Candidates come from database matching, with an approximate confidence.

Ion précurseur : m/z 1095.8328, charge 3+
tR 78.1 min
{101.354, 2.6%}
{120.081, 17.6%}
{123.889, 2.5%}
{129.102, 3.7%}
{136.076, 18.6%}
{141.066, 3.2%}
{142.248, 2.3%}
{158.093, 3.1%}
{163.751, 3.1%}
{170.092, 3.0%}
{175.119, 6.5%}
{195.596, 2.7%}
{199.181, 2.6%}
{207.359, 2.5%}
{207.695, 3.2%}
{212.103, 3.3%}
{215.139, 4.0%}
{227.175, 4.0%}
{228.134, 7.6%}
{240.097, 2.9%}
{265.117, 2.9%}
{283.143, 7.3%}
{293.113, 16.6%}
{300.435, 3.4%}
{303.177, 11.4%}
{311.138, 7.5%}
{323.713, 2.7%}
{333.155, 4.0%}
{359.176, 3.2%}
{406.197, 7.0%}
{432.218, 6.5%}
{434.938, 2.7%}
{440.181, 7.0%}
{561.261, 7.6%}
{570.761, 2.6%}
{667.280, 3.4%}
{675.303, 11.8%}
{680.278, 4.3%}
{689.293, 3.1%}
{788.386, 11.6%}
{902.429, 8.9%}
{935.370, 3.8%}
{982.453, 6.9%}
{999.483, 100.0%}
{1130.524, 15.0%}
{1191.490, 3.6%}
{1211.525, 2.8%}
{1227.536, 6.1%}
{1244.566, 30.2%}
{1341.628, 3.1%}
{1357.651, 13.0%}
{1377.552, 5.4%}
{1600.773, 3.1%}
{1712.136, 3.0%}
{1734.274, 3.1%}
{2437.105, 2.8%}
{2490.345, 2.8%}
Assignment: ADNN(+0.98)FN(+0.98)KEQQNAFYEILNMPNLNEEQR (25%); or ADN(+0.98)NFN(+0.98)KEQQNAFYEILNMPNLNEEQR (25%); or ADN(+0.98)N(+0.98)FNKEQQNAFYEILNMPNLNEEQR (20%)
Localization is not certain.
Measured neutral mass: 3284.477 Da
Peaks accounted for (first sequence):
120.081	immonium F
136.076	immonium Y
158.093	y1-NH3+
175.119	y1+
199.181	internal-IL-CO
212.103	internal-PN
227.175	internal-IL
228.134	internal-LN
265.117	internal-YE-CO
283.143	internal-FY-CO
293.113	internal-YE
303.177	y2+
311.138	internal-FY
333.155	internal-NAF
359.176	internal-LNM
406.197	internal-YEI
432.218	y3+
440.181	internal-FYE
561.261	y4+
675.303	y5+
680.278	b12-NH3++
788.386	y6+
902.429	y7+
935.370	b8+
982.453	y8-NH3+
999.483	y8+
1130.524	y9+
1191.490	b10+
1227.536	y10-NH3+
1244.566	y10+
1357.651	y11+

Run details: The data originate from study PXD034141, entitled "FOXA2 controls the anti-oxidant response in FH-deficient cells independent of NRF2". The sample was prepared from Mus musculus. Conditions of this sample: strain: Fh1fl/fl cell line; material: cells; genotype: wild type (Fh1 floxed); treatment: normal IgG pull-down; time: 48 hours culture; extract: RIME immunoprecipitation, on-bead tryptic digest. Cleavage enzyme: trypsin. For these measurements the instrument was Q Exactive HF and fragmentation was done by HCD.